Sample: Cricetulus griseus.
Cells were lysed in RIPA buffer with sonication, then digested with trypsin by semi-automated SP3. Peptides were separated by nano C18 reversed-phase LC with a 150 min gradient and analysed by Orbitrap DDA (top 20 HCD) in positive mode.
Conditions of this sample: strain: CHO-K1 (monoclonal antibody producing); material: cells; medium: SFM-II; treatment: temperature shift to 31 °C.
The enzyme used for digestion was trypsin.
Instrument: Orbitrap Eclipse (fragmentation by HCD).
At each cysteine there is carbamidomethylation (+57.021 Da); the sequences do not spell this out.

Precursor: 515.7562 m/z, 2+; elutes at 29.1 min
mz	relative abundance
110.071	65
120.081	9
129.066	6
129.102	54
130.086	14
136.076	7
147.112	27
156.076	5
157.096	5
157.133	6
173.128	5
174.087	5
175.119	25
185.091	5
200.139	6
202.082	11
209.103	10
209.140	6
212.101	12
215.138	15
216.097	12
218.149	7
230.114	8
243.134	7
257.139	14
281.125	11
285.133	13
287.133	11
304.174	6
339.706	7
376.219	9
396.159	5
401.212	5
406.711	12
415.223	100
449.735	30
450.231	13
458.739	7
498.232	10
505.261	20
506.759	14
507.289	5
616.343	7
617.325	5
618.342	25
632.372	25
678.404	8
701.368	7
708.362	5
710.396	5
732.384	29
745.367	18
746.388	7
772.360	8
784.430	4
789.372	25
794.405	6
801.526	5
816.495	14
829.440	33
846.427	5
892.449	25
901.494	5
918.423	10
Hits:
#1 GGSPNIESAAK (90%)
PTMs: none; Intensity explained: 53%; Bonds covered: 8 of 10
Identified fragments:
147.112  y1
218.149  y2
376.219  y4
505.261  y5
618.342  y6
732.384  y7
829.440  y8
415.223  y8^2
458.739  y9^2
202.082  b3
129.102  y1-H2O
130.086  y1-NH3
200.139  y2-H2O
406.711  y8-NH3^2
449.735  y9-H2O^2
450.231  y9-NH3^2
281.125  b4-H2O
174.087  a3
506.759  prec-H2O^2
157.096  int(SP-CO)
185.091  int(SP)
212.101  int(PN)
215.138  int(IE-CO)
230.114  int(SAA)
243.134  int(IE)